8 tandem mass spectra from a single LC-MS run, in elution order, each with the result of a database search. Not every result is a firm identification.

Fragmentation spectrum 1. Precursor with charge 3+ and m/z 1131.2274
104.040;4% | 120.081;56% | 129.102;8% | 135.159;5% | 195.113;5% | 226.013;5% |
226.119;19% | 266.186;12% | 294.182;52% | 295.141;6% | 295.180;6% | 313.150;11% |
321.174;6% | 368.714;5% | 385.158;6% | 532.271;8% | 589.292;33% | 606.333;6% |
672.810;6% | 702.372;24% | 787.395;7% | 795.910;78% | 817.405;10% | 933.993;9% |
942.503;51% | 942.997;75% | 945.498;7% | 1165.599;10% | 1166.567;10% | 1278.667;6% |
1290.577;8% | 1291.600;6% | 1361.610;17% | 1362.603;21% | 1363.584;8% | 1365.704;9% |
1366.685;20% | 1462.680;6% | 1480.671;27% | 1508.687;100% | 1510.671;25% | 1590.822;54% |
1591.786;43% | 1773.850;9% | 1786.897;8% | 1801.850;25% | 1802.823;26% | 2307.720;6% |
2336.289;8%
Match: C[+57.0215]LQ[-17.0265]SGTLFRDEAFPPVPQSLGYKDLGPNSSK (0.35)
Fragment annotation: b13 1508.687; y15^2 795.910; y18^2 13C 942.997; immonium F 120.081; y15 1590.822; internal PPV 294.182; y18^2 942.503; y6 589.292; b16 1801.850; y7 702.372; b12 13C 1362.603; internal PQ 226.119; b12 1361.610; internal PQS 313.150; y8 817.405; y11 1165.599; y13 1365.704; a16 1773.850; y18-NH3^2 933.993; y5 532.271; y1-H2O 129.102; b11 1290.577; y9 945.498; y15-NH3^2 787.395; y12 1278.667; b12-NH3^2 672.810; internal PQS-H2O 295.141; y3 321.174; b3 385.158; internal PP 195.113

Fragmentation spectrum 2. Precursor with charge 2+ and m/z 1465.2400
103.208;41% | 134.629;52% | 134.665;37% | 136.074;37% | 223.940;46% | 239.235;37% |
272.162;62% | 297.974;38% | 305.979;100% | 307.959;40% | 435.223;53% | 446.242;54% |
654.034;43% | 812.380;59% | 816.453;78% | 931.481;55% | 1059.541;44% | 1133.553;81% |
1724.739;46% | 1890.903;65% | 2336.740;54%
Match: SALYYVDLIGGKC[+57.0215]ELLSDDSLAVSSPR at M+1 (0.90)
Calculated mass: 2927.4586 Da
Explained intensity: 48%
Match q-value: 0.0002
From protein: Acylamino-acid-releasing enzyme (APEH, P13798)
Taxon: Homo sapiens
Fragment annotation: y11 1133.553; y8 816.453; y18 1890.903; b3 272.162; b7 812.380; y9 931.481; y4 446.242; b4 435.223; immonium Y 136.074

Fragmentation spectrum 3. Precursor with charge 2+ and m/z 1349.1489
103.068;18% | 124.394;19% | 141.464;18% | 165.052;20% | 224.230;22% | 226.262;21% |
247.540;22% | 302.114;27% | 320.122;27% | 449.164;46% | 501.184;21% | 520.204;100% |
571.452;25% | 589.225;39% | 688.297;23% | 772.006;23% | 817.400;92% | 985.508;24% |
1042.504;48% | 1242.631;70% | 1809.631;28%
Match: [+42.0106]-NYEASVDSLTFSVVTGPAPSQEAGTK (0.40)
Fragment annotation: b4 520.204; y8 817.400; y13 1242.631; y11 1042.504; b3 449.164; b5-H2O 589.225; b2-H2O 302.114; b2 320.122; y10 985.508; b6-H2O 688.297

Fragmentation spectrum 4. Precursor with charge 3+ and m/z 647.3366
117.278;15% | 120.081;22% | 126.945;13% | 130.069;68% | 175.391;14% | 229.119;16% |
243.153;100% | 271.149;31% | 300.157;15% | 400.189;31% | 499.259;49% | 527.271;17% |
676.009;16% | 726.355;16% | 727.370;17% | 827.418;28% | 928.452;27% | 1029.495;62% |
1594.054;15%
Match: [+26.0157]-IMEVIDAITTTAQSHQR (0.90)
Calculated mass: 1938.9833 Da
Explained intensity: 72%
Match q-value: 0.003
From protein: ATP-dependent 6-phosphofructokinase, liver type (PFKL, P17858)
Taxon: Homo sapiens
Fragment annotation: a2 243.153; y9 1029.495; b4 499.259; b3 400.189; b2 271.149; y7 827.418; y8 928.452; b6 727.370; y4 527.271; internal EV 229.119; y6 726.355; internal IDA 300.157

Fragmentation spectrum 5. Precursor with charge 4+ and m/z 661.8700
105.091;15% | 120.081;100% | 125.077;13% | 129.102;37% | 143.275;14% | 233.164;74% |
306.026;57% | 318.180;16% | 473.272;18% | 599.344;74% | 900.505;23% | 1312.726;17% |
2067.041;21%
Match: LFGLLVKDIEAMDPSILKGEPATGK at M+2 (0.60)
Fragment annotation: immonium F 120.081; a2 233.164; y12^2 599.344; y1-H2O 129.102; y9 900.505; y5 473.272; y13 1312.726; b3 318.180

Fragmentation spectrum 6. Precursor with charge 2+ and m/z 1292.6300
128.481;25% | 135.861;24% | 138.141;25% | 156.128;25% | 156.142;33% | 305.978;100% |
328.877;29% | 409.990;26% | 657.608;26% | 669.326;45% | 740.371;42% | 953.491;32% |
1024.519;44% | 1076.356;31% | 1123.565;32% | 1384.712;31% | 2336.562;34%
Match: GC[+57.0215]GLC[+57.0215]VLYNYLFVAGGVAPAGPDGR at M+1 (0.55)
Fragment annotation: y7 669.326; y12 1024.519; y8 740.371; y13 1123.565; y11 953.491

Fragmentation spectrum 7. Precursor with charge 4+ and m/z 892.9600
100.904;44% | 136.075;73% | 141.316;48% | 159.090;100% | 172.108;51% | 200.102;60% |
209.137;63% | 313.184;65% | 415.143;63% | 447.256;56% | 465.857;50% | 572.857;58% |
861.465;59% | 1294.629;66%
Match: QAIIQQWLEGTLSESTHKYYETVSDVLNSVK at M+2 (0.55)
Fragment annotation: immonium W 159.090; immonium Y 136.075; b3 313.184; b2 200.102; y8 861.465; y4 447.256; a2 172.108

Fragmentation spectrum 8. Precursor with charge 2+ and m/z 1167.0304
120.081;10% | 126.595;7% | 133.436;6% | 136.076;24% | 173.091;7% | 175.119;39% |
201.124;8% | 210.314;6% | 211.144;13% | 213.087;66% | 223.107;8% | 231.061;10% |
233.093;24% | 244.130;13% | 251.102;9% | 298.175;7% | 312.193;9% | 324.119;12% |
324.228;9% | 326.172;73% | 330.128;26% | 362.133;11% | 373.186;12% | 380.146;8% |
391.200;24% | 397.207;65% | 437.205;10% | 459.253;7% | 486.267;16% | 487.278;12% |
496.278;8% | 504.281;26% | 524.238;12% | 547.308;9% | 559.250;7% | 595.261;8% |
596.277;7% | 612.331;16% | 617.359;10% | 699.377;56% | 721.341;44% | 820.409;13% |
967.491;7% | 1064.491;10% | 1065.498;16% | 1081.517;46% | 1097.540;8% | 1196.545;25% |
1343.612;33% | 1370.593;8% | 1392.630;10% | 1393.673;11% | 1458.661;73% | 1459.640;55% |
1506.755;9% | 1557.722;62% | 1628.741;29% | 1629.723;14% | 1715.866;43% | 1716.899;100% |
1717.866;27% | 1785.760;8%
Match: YSEPDLAVDFDNFVC[+71.0371]C[+57.0215]LVR (0.90)
Calculated mass: 2332.0504 Da
Explained intensity: 47%
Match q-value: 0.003
From protein: Calpain-1 catalytic subunit (CAPN1, P07384)
Taxon: Homo sapiens
Fragment annotation: y11 1458.661; internal PDL 326.172; internal PDLA 397.207; y12 1557.722; y8 1081.517; y5 721.341; y1 175.119; y10 1343.612; y13 1628.741; y9 1196.545; immonium Y 136.076; b2-H2O 233.093; y6 820.409; internal C[+57.0215]LV 373.186; b3-H2O 362.133; y8-NH3 1064.491; immonium F 120.081; b2 251.102; y4 547.308; internal PDLAV 496.278; a2 223.107; b3 380.146; y7 967.491

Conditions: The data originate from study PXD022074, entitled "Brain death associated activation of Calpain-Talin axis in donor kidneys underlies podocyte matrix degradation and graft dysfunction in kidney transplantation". The sample was prepared from Homo sapiens. Sample details: run type: fraction series; material: kidney cortex biopsy, pooled; fraction: gel slice 09. Protein cleavage by trypsin. The experiment used Q Exactive HF as its mass spectrometer.